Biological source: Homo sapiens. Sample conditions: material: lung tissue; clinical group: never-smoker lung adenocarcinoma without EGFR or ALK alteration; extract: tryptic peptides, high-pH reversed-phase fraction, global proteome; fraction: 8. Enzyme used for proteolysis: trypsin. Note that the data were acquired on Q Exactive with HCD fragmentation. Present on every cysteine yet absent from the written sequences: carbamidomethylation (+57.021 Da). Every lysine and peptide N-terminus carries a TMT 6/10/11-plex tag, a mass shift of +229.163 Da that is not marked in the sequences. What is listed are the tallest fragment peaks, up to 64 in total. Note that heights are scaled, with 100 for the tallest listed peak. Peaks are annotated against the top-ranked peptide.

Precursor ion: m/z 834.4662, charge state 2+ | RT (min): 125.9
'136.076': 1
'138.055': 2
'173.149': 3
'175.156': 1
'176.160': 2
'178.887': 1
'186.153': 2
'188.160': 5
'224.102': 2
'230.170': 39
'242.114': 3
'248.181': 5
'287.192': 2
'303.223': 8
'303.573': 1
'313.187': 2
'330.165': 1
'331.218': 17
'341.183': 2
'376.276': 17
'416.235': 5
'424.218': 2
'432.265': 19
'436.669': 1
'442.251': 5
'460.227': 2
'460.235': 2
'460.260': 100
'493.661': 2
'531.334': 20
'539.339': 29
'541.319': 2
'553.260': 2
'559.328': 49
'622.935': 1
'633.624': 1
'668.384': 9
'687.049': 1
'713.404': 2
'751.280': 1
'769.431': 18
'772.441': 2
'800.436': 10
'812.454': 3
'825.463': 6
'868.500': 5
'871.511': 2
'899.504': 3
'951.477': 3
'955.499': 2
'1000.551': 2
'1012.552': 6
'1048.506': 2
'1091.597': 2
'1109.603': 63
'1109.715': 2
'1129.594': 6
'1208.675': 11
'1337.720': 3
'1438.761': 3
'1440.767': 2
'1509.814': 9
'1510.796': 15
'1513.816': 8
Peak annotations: 376.276 y1 +K, 539.339 y2 +Y, 668.384 y3 +E, 769.431 y4 +T, 868.500 y5 +V, 1012.552 y7 +GS, 1109.603 y8 +P, 1208.675 y9 +V, 1337.720 y10 +E, 331.218 b1 +T, 460.260 b2 +E, 559.328 b3 +V, 713.404 b5 +PG, 800.436 b6 +S, 899.504 b7 +V, 1000.551 b8 +T, 1129.594 b9 +E, 1091.597 y8-H2O, 442.251 b2-H2O, 541.319 b3-H2O, 303.223 a1, 432.265 a2, 531.334 a3, 772.441 a6, 871.511 a7, 825.463 precursor-H2O++, 224.102 int. PGS-H2O, 242.114 int. PGS, 330.165 int. VTE, 341.183 int. VPGS, 136.076 immonium Y, 230.170 whole tag
Peptide: TEVPGSVTEYK (99%)
Modified residues: only the fixed ones | Calculated monoisotopic mass: 1666.9183 Da | Precursor error: -0.3 ppm | Measured neutral mass: 1666.918 Da | Order not shown by the fragments: none